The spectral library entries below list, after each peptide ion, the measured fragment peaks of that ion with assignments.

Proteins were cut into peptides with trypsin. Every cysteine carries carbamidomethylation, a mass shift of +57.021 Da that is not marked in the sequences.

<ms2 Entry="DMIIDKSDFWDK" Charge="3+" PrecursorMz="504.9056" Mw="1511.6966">
<mz>1040.462 925.439 894.493 823.452 797.344 627.380 595.287 589.254 577.780 577.280 520.738 418.994 401.287 299.062 262.139 260.196 249.159 247.074 244.165 244.129 229.118 226.118 219.079 217.136 201.123 199.180 185.128 175.119 173.128 171.076 159.091 157.133 147.113 143.118 136.076 130.086 130.065 129.102 120.081 110.071</mz>
<i>38 15 22 24 38 26 19 18 17 15 17 15 15 21 24 21 19 32 15 18 19 17 98 22 34 50 23 37 19 100 29 35 55 15 65 35 15 95 91 46</i>
<ann>"y8" "y7" "" "" "y6" "" "y4" "" "y9++ 13C" "y9++" "y8++" "" "" "" "y2" "" "" "b2" "" "y2-H2O" "" "" "a2" "" "" "" "" "" "" "" "W immonium" "" "y1" "" "" "y1-NH3" "" "y1-H2O" "F immonium" ""</ann>
</ms2>
ID confidence: 99%

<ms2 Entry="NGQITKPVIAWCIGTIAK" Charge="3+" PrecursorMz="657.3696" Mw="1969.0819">
<mz>1328.738 1132.608 1022.601 1019.533 951.557 948.495 838.476 762.416 610.392 602.386 539.355 509.344 489.302 432.281 413.212 381.248 300.130 283.103 266.077 254.149 230.150 221.128 218.150 215.139 201.123 200.139 199.180 197.128 185.128 172.071 169.133 159.092 157.133 147.113 136.076 133.043 130.065 129.102 120.081 101.071</mz>
<i>38 11 27 48 11 65 23 100 13 59 11 12 62 13 13 12 65 35 20 11 26 14 34 14 13 11 11 25 12 19 19 98 13 22 28 14 16 68 20 23</i>
<ann>"y12" "y10" "b10" "y9" "b9" "y8" "b8" "y7" "" "y6" "" "" "y5" "y4" "b4" "internal-PVIA" "b3" "b3-NH3" "" "" "internal-TK" "" "y2" "internal-IT" "y2-NH3" "y2-H2O" "" "internal-PV" "internal-IA" "b2" "internal-PV-CO" "W immonium" "internal-IA-CO" "y1" "" "C(cam) immonium" "" "y1-H2O" "" "Q immonium"</ann>
</ms2>
ID confidence: 99%

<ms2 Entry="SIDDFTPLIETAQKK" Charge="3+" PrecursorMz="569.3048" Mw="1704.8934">
<mz>1027.612 879.494 817.475 792.466 753.405 720.423 704.392 575.351 564.835 514.310 479.178 473.283 403.231 378.130 303.352 248.124 231.061 217.082 211.144 207.112 201.123 199.181 185.165 183.149 175.119 173.128 169.096 151.618 147.113 147.077 136.076 130.086 130.050 129.102 128.107 120.081 110.071</mz>
<i>40 4 8 3 3 3 13 5 3 18 4 3 3 9 4 3 3 3 9 2 11 3 3 10 12 100 3 2 3 3 13 2 3 11 4 44 4</i>
<ann>"y9" "" "y7" "" "" "" "y6" "y5" "y10++" "y9++" "internal-DDFT" "" "" "internal-DDF" "" "" "internal-DD" "" "internal-PL" "" "b2" "" "" "internal-PL-CO" "" "a2" "" "" "y1" "" "" "y1-NH3" "" "y1-H2O" "" "F immonium" ""</ann>
</ms2>
ID confidence: 99%

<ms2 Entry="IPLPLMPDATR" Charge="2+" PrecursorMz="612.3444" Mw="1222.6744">
<mz>1013.543 900.458 841.253 803.403 690.324 559.281 450.733 357.067 355.069 347.203 303.323 299.061 239.094 211.144 183.149 175.119 136.076 120.081 110.071</mz>
<i>14 100 7 11 14 31 25 61 41 12 13 9 7 98 82 10 12 22 9</i>
<ann>"y9" "y8" "" "y7" "y6" "y5" "y8++" "" "" "y3" "" "" "" "b2" "a2" "y1" "" "" ""</ann>
</ms2>
ID confidence: 99%